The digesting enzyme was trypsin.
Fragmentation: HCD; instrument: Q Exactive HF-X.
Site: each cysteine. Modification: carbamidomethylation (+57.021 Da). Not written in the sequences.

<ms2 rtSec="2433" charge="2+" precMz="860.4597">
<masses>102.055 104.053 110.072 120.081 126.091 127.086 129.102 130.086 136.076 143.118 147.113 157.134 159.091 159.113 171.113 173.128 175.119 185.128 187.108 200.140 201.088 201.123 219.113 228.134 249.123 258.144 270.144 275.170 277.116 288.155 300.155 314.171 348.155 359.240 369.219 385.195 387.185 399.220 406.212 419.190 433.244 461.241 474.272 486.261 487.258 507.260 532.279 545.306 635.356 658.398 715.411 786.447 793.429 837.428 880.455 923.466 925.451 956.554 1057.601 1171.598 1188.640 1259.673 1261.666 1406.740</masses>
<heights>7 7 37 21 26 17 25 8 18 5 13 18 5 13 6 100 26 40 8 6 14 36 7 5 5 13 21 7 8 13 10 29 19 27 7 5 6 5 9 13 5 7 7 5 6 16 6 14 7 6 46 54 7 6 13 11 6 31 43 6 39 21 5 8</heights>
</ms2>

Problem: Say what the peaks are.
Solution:
ion	m/z
y8	786.447
y7	715.411
y10	1057.601
b2	185.128
y11	1188.640
y9	956.554
b3	314.171
y3	359.240
immonium K(ac)-NH3	126.091
y1	175.119
y12	1259.673
immonium F	120.081
AEF internal	348.155
a2	157.134
y5	545.306
AE internal	201.088
AEFA internal	419.190
LAD internal	300.155
EF internal	277.116
y13	1406.740
y4	474.272
b4	461.241
immonium E	102.055
FA internal	219.113
immonium M	104.053
b5	532.279
GL internal	171.113
y6	658.398
immonium K(ac)	143.118
EF-CO internal	249.123
a4	433.244

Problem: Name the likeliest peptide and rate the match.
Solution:
- LAEFAMTK[+42.0106]AGLADAIR (99%)

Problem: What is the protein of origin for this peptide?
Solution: TetR-family transcriptional regulator (SCO1135, Q9EWZ1), residues 100 to 115.

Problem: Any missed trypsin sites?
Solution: No missed sites.